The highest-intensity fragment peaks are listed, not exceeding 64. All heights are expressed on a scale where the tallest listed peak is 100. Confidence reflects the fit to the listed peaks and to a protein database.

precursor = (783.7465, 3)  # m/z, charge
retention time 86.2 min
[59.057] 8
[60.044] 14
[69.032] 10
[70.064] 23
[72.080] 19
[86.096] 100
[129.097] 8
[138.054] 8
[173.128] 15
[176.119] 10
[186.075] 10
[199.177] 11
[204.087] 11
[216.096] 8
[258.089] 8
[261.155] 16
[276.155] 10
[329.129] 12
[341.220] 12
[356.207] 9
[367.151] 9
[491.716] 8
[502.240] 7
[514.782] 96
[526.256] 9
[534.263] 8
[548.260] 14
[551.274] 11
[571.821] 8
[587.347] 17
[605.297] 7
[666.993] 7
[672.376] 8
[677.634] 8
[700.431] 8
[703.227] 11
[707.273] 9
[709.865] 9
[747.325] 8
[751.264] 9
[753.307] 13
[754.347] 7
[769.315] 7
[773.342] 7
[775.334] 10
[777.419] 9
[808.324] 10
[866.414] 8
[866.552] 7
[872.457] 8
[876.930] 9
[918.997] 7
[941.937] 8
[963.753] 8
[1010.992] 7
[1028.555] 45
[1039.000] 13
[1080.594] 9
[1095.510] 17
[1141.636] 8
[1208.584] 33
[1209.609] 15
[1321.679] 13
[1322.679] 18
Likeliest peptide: ELLVHEC[+57.0215]DVLIPC[+57.0215]ALGGVLNK
Match confidence: 0.90
Modified residues: carbamidomethylation on C7 and carbamidomethylation on C13; Cleavages seen: 7 of 20; Protein: Glutamate dehydrogenase (L484_017087, W9S9M7); Termini: one end was not made by the enzyme; Residues the ladder does not order: E1-V9, C13-A14, G16-L19, N20-K21
What each peak is: y2 +NK at 261.155, y6 at 587.347, y7 +L at 700.431, y10 +PC[+57.0215]A at 1028.555, y10++ at 514.782, y11 +I at 1141.636, b9 at 1095.510, b9++ at 548.260, b10 +L at 1208.584, b11 +I at 1321.679, b12++ +P at 709.865, int. PC[+57.0215] at 258.089, int. PC[+57.0215]A at 329.129, imm P at 70.064, imm V at 72.080, imm L/I at 86.096, b11 iso1 at 1322.679

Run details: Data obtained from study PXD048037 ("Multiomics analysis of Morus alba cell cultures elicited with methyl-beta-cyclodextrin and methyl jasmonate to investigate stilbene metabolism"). Organism of origin: Morus alba. Recorded for this sample: material: suspension culture cells; extract: total protein, phenol extraction, tryptic digest; time: 72 h. Digestion of the proteins employed trypsin. The peptide ions were fragmented by CID; the mass spectrometer was 6550 iFunnel Q-TOF LC/MS.